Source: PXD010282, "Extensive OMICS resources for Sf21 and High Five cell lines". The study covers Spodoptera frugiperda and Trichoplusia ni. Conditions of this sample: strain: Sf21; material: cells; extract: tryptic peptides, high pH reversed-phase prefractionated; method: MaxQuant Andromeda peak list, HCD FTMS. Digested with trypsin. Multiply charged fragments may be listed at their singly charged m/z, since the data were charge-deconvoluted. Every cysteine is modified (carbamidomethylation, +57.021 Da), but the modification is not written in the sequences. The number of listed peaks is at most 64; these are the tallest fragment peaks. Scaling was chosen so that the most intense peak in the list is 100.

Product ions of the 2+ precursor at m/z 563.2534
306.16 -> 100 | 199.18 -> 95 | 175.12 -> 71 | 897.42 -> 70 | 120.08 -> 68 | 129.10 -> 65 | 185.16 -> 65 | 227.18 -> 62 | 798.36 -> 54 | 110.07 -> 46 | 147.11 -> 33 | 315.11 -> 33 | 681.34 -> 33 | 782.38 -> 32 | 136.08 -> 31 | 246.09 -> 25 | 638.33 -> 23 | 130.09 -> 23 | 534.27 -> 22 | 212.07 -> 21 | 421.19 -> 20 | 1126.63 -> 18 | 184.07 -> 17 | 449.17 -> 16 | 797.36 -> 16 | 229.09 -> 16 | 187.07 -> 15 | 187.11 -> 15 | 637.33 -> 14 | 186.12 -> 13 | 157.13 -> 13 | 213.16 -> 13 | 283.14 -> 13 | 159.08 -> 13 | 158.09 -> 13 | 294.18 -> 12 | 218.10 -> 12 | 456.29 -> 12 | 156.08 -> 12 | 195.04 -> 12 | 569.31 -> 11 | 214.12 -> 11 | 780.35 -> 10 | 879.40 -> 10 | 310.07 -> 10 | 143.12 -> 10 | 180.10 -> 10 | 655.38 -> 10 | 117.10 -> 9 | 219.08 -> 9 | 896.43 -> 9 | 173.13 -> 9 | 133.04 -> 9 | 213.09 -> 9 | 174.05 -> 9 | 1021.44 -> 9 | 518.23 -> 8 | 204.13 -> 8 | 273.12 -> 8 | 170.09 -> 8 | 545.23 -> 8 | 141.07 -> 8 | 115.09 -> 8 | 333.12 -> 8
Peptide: NNDTFIDMR (near certain)
Chemical formula: C46H72N14O17S; Error: +0.2 ppm; Intensity explained: 27%; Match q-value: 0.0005; Precursor neutral mass: 1124.492 Da
Labelled peaks: 175.12 y1+, 306.16 y2+, 421.19 y3+, 534.27 y4+, 681.34 y5+, 782.38 y6+, 229.09 b2+, 158.09 y1-NH3+, 879.40 y7-H2O+, 212.07 b2-NH3+, 120.08 F immonium